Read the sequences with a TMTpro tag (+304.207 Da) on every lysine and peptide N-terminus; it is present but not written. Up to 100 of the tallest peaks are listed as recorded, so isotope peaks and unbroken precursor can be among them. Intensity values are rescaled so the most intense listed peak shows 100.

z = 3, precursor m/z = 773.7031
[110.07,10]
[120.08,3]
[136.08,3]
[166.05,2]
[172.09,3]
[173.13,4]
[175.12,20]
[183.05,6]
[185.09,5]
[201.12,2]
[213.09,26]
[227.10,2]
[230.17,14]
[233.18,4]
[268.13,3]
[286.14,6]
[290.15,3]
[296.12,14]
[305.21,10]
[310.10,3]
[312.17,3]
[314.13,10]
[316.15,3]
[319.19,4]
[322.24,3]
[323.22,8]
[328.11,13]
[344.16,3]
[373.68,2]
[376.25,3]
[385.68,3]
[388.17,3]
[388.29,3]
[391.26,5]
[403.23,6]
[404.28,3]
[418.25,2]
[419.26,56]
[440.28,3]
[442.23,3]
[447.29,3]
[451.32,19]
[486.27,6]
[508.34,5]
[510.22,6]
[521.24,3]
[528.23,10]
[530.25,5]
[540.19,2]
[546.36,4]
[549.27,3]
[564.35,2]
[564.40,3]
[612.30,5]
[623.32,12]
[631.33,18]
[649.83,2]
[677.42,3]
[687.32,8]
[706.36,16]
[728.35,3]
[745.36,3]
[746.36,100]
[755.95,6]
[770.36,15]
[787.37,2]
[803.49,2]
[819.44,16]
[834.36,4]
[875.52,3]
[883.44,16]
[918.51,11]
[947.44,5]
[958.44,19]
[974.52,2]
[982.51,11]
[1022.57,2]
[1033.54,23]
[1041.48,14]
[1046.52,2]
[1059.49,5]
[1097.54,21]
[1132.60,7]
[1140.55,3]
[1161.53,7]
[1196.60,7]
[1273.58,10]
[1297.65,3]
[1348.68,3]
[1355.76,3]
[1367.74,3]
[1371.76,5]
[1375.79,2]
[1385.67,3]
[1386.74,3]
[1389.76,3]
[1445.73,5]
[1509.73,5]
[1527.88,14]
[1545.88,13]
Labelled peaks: 110.07 [imm H], 175.12 [y1], 290.15 [y2], 296.12 [int PDT-H2O], 305.21 [whole tag], 312.17 [y5-CH4SO(2+)], 314.13 [int PDT], 316.15 [int DTV], 328.11 [int PDD], 344.16 [y5(2+)], 391.26 [a1], 403.23 [y3], 419.26 [b1], 486.27 [y4-CH4SO], 528.23 [int PDTVD], 540.19 [int PDDPD], 623.32 [y5-CH4SO], 631.33 [b3], 687.32 [y5], 728.35 [b4-H2O], 746.36 [b4], 770.36 [y6-CH4SO], 787.37 [y13(2+)], 834.36 [y6], 883.44 [y7-CH4SO], 947.44 [y7], 958.44 [b6], 982.51 [y8-CH4SO], 1041.48 [b7-H2O], 1046.52 [y8], 1059.49 [b7], 1097.54 [y9-CH4SO], 1140.55 [b8-H2O], 1161.53 [y9], 1196.60 [y10-CH4SO], 1273.58 [b9], 1297.65 [y11-CH4SO], 1509.73 [y13-CH4SO]
Proposed peptides: {"NPDDPDTVDVIM[Oxidation]HM[Oxidation]LDR": 0.99}
Modifications: oxidation on M12 and oxidation on M14 | Monoisotopic mass: 2318.0843 Da | Intensity explained: 58% | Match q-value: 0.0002 | Order not fixed by the main ion series: P2-D3, P5-D6, H13-M14

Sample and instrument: organism=Mus musculus. Sample details: strain: C57BL/6J; genotype: wild type; mixed in run: ages 6, 15, 24 and 30 months. Proteins were proteolysed with trypsin. The instrument in this experiment was Orbitrap Fusion Lumos.